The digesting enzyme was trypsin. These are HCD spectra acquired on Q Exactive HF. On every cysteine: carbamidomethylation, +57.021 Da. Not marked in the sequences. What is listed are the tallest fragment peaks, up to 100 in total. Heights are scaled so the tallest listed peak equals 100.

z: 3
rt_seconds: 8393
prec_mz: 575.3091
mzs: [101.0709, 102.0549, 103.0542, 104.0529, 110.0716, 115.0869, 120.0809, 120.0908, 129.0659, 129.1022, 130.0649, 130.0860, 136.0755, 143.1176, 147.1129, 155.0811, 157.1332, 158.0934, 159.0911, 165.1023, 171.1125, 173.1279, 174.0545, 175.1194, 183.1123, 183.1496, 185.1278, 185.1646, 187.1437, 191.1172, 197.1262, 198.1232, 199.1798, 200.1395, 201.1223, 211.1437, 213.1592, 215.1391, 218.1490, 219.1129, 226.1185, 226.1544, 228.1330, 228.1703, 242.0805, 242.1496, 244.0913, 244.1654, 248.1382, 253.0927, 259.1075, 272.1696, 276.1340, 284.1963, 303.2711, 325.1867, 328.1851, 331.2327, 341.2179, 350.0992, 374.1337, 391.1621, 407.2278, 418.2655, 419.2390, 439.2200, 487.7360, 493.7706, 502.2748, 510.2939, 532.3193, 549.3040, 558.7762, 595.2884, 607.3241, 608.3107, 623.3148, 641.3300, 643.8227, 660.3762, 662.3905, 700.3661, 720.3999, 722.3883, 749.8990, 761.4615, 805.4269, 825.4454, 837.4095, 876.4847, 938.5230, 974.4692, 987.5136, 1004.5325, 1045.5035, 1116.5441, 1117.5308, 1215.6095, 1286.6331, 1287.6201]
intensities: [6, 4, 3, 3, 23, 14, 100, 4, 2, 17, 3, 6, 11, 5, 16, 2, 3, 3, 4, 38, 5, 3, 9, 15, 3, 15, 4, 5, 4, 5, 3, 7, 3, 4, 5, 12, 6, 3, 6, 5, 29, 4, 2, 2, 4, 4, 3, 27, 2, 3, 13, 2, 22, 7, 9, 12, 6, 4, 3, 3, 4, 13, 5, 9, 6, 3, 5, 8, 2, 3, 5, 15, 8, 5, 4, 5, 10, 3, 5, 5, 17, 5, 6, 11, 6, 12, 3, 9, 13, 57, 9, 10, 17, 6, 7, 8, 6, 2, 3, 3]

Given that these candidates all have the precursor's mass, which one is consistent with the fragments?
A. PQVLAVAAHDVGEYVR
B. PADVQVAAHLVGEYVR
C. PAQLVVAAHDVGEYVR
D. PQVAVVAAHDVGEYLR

Option A. Matches among the b and y ions: 17 for A, 3 for B, 11 for C and 5 for D.

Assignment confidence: 0.99
Peak identities: 226.1185 -> b2; 110.0716 -> imm. H; 662.3905 -> b7-NH3; 175.1194 -> y1; 837.4095 -> y7; 325.1867 -> b3; 136.0755 -> imm. Y; 722.3883 -> y6; 623.3148 -> y5; 974.4692 -> y8; 1116.5441 -> y10; 558.7762 -> y10++; 284.1963 -> internal VLA; 1045.5035 -> y9; 198.1232 -> a2; 419.2390 -> y3-H2O; 101.0709 -> imm. Q; 749.8990 -> y14++; 487.7360 -> y8++; 700.3661 -> y13++; 643.8227 -> y12++; 608.3107 -> y11++; 242.1496 -> internal AVA; 102.0549 -> imm. E; 805.4269 -> y15-NH3++; 341.2179 -> internal QVL; 1286.6331 -> y12; 158.0934 -> y1-NH3; 1215.6095 -> y11